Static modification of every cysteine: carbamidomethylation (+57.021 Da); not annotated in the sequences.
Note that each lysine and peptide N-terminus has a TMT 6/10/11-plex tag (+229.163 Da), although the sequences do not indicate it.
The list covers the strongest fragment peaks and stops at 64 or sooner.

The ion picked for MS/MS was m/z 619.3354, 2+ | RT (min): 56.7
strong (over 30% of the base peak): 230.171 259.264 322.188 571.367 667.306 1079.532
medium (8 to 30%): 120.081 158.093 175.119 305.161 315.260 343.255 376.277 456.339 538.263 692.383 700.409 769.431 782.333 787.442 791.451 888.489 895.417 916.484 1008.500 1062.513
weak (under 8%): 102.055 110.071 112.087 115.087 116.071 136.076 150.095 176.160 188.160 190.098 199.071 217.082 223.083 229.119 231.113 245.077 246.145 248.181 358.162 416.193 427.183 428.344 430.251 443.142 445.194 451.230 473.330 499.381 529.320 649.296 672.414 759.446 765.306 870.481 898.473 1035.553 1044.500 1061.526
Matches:
* ILDESEFR	99%
Modifications: only the fixed ones
Explained intensity: 59%
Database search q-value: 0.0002
Protein: Inner spore coat protein H (cotH, Q45535)
Protein positions: 282-289
Taxon: Bacillus subtilis
Neutral mass: 1236.656 Da
Explained peaks:
- y1, 175.12
- y2, 322.19
- y3, 451.23
- y4, 538.26
- y5, 667.31
- y6, 782.33
- y7, 895.42
- b1, 343.26
- b2, 456.34
- b3, 571.37
- b4, 700.41
- b5, 787.44
- b6, 916.48
- y1-NH3, 158.09
- y2-NH3, 305.16
- y5-H2O, 649.30
- y6-NH3, 765.31
- b5-H2O, 769.43
- b6-H2O, 898.47
- a1, 315.26
- a2, 428.34
- a4, 672.41
- a5, 759.45
- a6, 888.49
- int(ES-H2O), 199.07
- int(ES), 217.08
- int(LD), 229.12
- int(DE), 245.08
- int(LDE), 358.16
- int(LDES), 445.19
- E immonium, 102.06
- R-NH3 immonium, 112.09
- F immonium, 120.08
- tag ion, 230.17

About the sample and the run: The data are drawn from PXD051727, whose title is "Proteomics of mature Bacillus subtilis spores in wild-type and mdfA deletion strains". The origin of the sample is Bacillus subtilis PY79. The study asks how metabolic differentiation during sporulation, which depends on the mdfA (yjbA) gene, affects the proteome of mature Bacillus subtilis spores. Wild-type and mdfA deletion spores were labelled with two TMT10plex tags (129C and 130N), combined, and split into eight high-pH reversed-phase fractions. Protein cleavage by trypsin. The data come from Orbitrap Fusion.